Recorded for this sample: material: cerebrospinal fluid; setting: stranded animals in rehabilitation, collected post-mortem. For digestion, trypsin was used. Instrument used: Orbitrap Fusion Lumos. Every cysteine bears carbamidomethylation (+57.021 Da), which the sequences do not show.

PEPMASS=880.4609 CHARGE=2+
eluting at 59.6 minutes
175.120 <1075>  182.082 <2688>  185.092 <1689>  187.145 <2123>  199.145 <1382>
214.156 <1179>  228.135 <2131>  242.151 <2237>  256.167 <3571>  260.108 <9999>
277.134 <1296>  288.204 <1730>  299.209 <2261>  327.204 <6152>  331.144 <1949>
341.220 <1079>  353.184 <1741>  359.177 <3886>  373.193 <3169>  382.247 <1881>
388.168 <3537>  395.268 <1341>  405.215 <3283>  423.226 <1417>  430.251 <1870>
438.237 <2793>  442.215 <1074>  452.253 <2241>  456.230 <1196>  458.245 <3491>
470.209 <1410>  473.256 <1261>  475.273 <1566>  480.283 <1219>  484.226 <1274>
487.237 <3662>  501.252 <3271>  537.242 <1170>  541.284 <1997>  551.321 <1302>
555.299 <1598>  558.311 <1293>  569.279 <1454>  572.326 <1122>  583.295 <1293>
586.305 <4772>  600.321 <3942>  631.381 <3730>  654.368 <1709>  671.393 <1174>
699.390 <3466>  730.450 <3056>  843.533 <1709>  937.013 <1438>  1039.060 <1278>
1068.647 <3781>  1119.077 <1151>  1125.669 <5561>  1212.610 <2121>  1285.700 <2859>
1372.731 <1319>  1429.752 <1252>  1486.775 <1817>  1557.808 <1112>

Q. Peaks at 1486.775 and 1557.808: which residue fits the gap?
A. The step is 71.033; alanine (A) has residue mass 71.037 and matches it.

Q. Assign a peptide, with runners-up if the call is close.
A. TTAGGSCGPQLVTLELR (very high)

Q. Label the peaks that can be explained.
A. 175.120 y1; 288.204 y2; 631.381 y5; 730.450 y6; 843.533 y7; 1068.647 y9; 1125.669 y10; 1285.700 y11; 1372.731 y12; 1429.752 y13; 1486.775 y14; 1557.808 y15; 185.092 b2-H2O; 341.220 internal-QLV

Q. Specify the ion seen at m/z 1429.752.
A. The signal at m/z 1429.752 is annotated y13: the last 13 residues (GSCGPQLVTLELR), charge 1+.

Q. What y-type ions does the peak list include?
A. y1, y2, y5, y6, y7, y9, y10, y11, y12, y13, y14 and y15.

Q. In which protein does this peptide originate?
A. Lysosome-associated membrane glycoprotein 1 (LAMP1, A0A6J2CL79), residues 259 to 275.

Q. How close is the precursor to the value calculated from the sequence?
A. The calculated m/z equals 880.4540; accordingly, the error equals +7.8 ppm.